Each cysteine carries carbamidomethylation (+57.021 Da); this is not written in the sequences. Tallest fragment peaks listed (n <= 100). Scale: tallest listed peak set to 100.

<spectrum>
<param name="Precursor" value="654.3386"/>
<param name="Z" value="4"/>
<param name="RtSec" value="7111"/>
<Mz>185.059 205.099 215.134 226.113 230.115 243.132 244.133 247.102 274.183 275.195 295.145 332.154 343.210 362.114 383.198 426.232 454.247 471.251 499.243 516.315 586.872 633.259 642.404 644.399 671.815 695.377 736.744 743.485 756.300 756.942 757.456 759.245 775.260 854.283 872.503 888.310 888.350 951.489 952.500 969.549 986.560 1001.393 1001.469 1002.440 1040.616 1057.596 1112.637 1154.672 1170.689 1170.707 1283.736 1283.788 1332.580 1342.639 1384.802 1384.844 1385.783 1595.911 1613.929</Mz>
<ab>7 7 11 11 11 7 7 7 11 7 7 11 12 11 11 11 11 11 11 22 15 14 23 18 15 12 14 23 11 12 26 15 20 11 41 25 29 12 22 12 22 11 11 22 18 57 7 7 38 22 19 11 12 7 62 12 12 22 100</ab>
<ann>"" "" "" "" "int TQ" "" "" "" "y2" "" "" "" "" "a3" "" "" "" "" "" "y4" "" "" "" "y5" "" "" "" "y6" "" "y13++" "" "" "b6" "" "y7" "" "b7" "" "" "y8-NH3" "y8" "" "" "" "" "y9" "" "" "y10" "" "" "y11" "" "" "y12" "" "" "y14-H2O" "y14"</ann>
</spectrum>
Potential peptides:
1. DNCPQCLITQTLLANEVKLEVR: near certain, 99%
Mods: only the fixed ones | Elemental formula: C110H188N32O37S2 | Mass error: -0.1 ppm | Protein: Uncharacterized protein (D915_008997, A0A4E0RGI9) | Protein positions: 43-64 | Species: Fasciola hepatica | Order not fixed by the main ion series: D1-C6, L19-E20, V21-R22

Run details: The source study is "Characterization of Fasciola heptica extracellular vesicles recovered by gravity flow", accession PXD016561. The sample material stems from Fasciola hepatica. Experimental condition: material: extracellular vesicles from excretory-secretory products; time: adult stage, 5 h culture; extract: gravity flow dialysis isolation. Protease used: trypsin.